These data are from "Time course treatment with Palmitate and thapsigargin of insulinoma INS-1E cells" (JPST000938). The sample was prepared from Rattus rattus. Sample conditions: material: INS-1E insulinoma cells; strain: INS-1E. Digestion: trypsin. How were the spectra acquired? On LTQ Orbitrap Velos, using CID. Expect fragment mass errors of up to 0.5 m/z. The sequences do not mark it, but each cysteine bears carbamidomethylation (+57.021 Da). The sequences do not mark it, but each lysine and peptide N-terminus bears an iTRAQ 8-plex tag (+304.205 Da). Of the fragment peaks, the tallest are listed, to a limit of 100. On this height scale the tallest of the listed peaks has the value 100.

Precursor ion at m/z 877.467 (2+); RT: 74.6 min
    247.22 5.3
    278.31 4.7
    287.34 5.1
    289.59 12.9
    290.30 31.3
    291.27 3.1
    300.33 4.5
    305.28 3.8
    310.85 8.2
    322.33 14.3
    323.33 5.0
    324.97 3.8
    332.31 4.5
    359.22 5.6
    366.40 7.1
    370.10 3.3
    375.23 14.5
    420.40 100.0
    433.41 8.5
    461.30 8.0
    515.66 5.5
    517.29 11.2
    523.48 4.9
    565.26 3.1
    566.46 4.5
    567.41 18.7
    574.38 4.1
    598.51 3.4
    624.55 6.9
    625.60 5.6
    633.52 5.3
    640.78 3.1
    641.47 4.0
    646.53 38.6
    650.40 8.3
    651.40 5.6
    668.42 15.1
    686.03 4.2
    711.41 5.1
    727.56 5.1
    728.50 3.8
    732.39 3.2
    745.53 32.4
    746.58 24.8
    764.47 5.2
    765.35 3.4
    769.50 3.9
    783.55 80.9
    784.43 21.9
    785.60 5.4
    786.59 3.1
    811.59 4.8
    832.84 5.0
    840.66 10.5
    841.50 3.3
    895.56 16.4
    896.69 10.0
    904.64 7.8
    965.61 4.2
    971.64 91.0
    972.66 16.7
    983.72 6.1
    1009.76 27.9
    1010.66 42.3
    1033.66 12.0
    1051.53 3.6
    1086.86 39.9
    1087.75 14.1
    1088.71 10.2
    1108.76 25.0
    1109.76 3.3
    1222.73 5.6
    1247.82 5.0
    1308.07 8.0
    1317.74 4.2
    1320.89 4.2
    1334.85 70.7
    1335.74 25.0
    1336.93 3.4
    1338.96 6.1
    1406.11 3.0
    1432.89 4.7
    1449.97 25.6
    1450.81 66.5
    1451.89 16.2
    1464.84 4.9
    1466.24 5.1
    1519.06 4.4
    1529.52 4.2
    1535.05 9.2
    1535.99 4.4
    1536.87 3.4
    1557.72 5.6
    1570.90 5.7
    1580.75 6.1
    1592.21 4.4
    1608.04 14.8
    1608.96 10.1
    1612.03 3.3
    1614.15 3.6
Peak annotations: 290.30 = y2+; 646.53 = y5+; 745.53 = y6+; 971.64 = y8+; 1086.86 = y9+; 1334.85 = y11+; 420.40 = b1+; 567.41 = b2+; 668.42 = b3+; 783.55 = b4+; 1009.76 = b6+; 1108.76 = b7+; 1464.84 = b10+; 727.56 = y6-H2O+; 840.66 = y7-H2O+; 650.40 = b3-H2O+; 784.43 = b4+ M+1; 972.66 = y8+ M+1; 1087.75 = y9+ M+1; 1109.76 = b7+ M+1; 1335.74 = y11+ M+1
Ranking:
- DFTDLIVINEDR: very strong, 98%
Theoretical neutral mass: 1752.9201 Da
Explained intensity: 53%
Cleavages seen: 7 of 11
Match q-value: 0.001